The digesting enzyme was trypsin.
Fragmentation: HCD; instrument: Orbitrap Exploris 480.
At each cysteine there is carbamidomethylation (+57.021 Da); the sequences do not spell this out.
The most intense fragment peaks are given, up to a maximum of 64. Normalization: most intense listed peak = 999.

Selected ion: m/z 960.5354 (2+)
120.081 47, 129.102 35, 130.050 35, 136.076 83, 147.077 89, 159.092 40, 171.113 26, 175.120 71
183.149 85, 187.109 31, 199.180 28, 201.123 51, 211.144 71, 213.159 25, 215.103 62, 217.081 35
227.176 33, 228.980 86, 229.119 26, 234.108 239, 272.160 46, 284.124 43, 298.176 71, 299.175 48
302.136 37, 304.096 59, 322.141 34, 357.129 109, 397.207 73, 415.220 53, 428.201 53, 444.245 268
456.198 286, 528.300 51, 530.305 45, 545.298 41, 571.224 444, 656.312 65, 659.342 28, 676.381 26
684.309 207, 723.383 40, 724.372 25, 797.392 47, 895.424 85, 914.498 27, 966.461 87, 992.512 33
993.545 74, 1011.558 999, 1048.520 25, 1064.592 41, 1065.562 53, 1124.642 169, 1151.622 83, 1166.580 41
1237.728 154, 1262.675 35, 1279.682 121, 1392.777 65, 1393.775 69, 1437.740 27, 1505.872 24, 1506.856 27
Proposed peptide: DVSLLIQSAGFLSVMLAR
Est. probability: 99%
Mods: none
Calculated mass: 1919.0550 Da
Mass error: +0.6 ppm
Explained intensity: 18%
Bonds covered: 10 of 17
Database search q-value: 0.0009
Order not fixed by the main ion series: D1-V2, G10-L12, S13-A17
Assigned peaks:
120.081,imm F
175.120,y1+
187.109,a2+
215.103,b2+
284.124,b3-H2O+
302.136,b3+
397.207,b4-H2O+
415.220,b4+
528.300,b5+
676.381,y6+
993.545,y9+
1064.592,y10+
1151.622,y11+
1262.675,y12-NH3+
1279.682,y12+
1392.777,y13+
1393.775,y13+ 13C
1505.872,y14+